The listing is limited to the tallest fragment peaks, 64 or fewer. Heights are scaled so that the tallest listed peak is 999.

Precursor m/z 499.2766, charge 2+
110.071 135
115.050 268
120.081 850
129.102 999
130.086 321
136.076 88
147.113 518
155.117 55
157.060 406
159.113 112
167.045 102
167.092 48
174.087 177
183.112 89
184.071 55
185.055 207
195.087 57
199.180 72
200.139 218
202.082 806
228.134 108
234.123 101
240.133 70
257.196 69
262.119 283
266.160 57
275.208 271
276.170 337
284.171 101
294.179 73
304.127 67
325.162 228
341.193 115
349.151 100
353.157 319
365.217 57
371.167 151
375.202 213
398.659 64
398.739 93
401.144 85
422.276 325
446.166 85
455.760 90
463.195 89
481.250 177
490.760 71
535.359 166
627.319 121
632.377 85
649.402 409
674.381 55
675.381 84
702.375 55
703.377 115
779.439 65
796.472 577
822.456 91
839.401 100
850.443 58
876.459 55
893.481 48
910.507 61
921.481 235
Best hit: SNFNIFKK (0.99)
Share of listed intensity explained: 66%; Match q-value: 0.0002; Measured neutral mass: 996.539 Da; Order not fixed by the main ion series: none
Peak assignments: 120.081 immonium F, 129.102 y1-H2O, 130.086 y1-NH3, 147.113 y1, 174.087 a2, 184.071 b2-H2O, 185.055 b2-NH3, 200.139 int NI-CO, 202.082 b2, 228.134 int NI, 234.123 int NF-CO, 257.196 y2-H2O, 262.119 int NF, 275.208 y2, 276.170 int FK, 349.151 b3, 375.202 int FNI, 398.739 y6²⁺, 422.276 y3, 446.166 b4-NH3, 455.760 y7²⁺, 463.195 b4, 490.760 p-NH3²⁺, 535.359 y4, 632.377 y5-NH3, 649.402 y5, 779.439 y6-NH3, 796.472 y6, 893.481 y7-NH3, 910.507 y7

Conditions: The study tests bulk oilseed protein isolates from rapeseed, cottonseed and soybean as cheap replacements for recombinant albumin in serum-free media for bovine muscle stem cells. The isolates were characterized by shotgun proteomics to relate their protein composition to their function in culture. The sample: organism: Glycine max; material: soybean protein isolate; extract: alkaline extraction, acid precipitation, soluble at pH 7.2, ultrafiltration 3 kDa. Protease: trypsin. Instrument = Orbitrap Exploris 480; fragmentation = HCD.